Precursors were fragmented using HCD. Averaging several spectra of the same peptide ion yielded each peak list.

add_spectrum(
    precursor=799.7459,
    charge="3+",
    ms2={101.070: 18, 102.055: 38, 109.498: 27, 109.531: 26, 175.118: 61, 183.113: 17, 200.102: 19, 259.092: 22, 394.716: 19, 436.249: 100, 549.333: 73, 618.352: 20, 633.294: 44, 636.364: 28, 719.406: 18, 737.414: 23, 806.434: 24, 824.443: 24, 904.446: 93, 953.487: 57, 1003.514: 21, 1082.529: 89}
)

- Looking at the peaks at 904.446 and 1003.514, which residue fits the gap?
  Peak-to-peak difference 99.068; matches valine (V), residue mass 99.068.

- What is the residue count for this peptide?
  The peptide has 20 residues.

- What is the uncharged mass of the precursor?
  2396.216 Da, calculated as (m/z − 1.00728) × 3.

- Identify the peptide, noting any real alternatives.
  [iTRAQ8plex]-MISTSEEIAQVGTISANGER
Confidence: very strong

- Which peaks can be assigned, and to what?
  b1 = 436.249; y9 = 904.446; b7 = 1082.529; b2 = 549.333; y1 = 175.118; b6 = 953.487; y6 = 633.294; immonium E = 102.055; b3 = 636.364; b5-H2O = 806.434; b5 = 824.443; b4 = 737.414; int. EE = 259.092; y10 = 1003.514; b3-H2O = 618.352; int. AQ = 200.102; b4-H2O = 719.406; immonium Q = 101.070

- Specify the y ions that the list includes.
  y1, y6, y9 and y10.

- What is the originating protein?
  Chaperonin CPN60, mitochondrial (CPN60, P29197), residues 167 to 186.